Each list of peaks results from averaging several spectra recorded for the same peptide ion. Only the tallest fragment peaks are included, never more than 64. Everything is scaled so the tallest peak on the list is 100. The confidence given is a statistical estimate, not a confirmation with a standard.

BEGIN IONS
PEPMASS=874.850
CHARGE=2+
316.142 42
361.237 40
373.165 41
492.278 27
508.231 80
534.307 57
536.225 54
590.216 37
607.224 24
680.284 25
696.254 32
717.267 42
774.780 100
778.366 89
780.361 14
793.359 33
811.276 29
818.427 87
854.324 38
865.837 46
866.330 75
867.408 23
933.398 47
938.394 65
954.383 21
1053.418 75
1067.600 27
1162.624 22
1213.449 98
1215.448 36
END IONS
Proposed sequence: SLDGYC(cam)DC(cam)GNDMLTK [confident]
Mods: carbamidomethylation on C6 and carbamidomethylation on C8
Calculated monoisotopic mass: 1747.6852 Da
Intensity explained: 67%
Backbone bonds with an ion: 9 of 14
Fragment ions: 774.78: y13 2+ | 1213.45: y10 | 778.37: y7 | 508.23: a5 | 866.33: parent-NH3 2+ | 1053.42: y9 | 938.39: y8 | 536.23: b5 | 865.84: parent-H2O 2+ | 717.27: y12 2+ | 316.14: b3 | 373.17: b4 | 361.24: y3 | 696.25: b6 | 811.28: b7 | 492.28: y4 | 607.22: y10 2+

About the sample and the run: The biological material was derived from Zea mays. Fragmented using CID.